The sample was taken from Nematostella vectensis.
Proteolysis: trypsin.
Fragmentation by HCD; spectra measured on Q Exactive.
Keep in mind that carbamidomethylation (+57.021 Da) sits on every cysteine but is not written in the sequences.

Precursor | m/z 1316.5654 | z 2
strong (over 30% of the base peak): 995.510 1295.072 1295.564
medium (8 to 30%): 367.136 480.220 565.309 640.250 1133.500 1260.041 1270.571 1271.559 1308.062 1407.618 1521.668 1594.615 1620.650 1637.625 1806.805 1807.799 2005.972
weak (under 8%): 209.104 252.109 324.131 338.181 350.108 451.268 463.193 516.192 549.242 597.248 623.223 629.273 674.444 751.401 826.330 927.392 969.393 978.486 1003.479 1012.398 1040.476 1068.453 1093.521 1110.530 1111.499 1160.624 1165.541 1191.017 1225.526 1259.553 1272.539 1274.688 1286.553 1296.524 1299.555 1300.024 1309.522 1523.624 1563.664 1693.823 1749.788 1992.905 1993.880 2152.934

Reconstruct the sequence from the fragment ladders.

Precursor neutral mass is 2631.116 Da (m/z 1316.5654, charge state 2+).

Series: y; read from: C-terminus; start: water plus a proton (19.018):
y2 338.181: +319.163 = a mass that would fit R + Y
y3 451.268: +113.087 = L/I
y4 565.309: +114.041 = N
y? 995.510: +430.201 = an unread stretch
y? 1110.530: +115.020 = D
y? 1270.571: +160.041 = C(+57.02)
y? 1407.618: +137.047 = H
y? 1521.668: +114.050 = N
y? 1749.788: +228.120 = a mass that would fit D + L/I, or E + V
y? 1806.805: +57.017 = G
y? 2152.934: +346.129 = a mass that would fit C(+57.02) + W
Whole peptide (MH+) minus the last y ion: 479.19 = an unread stretch

b series, reading in from the N-terminus, initial value a proton (1.007):
b2 252.109: +251.102 = a mass that would fit H + N
b3 367.136: +115.027 = D
b4 480.220: +113.084 = L/I
b5 640.250: +160.030 = C(+57.02)
b6 826.330: +186.080 = W
b? 1012.398: +186.068 = a mass that would fit W, or A + D, or E + G
b? 1637.625: +625.227 = an unread stretch

b 1012.398 plus y 1749.788 differs from the neutral mass plus two protons by 129.06 = E
b 1012.398 plus y 1521.668 differs from the neutral mass plus two protons by 99.06 = V

Combined: <gap 251.102>DLCWGEVNHCD<gap 430.201>NL<gap 319.163>. These steps give only the mass of each gap. Read L as L or I.

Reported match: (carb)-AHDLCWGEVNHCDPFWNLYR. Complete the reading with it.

Gap 251.102 -> (carb)-AH (251.102)
Gap 430.201 -> PFW (430.200)
Gap 319.163 -> YR (319.164)
The whole peptide comes to 2631.117 Da, against 2631.116 measured.

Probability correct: 85%
Marked peaks:
995.51,y7
1308.06,precursor-NH3^2
367.14,b3
1807.80,y14 isotope
1521.67,y11
1637.63,b13
1806.81,y14
1407.62,y10
480.22,b4
640.25,b5
565.31,y4
1270.57,y9
1133.50,y17^2
1992.91,y15
1259.55,y19^2
338.18,y2
1012.40,b8
252.11,b2
1110.53,y8
451.27,y3
2152.93,y16
1191.02,y18^2
1068.45,y16-NH3^2
826.33,b6
1749.79,y13
978.49,y7-NH3
1093.52,y8-NH3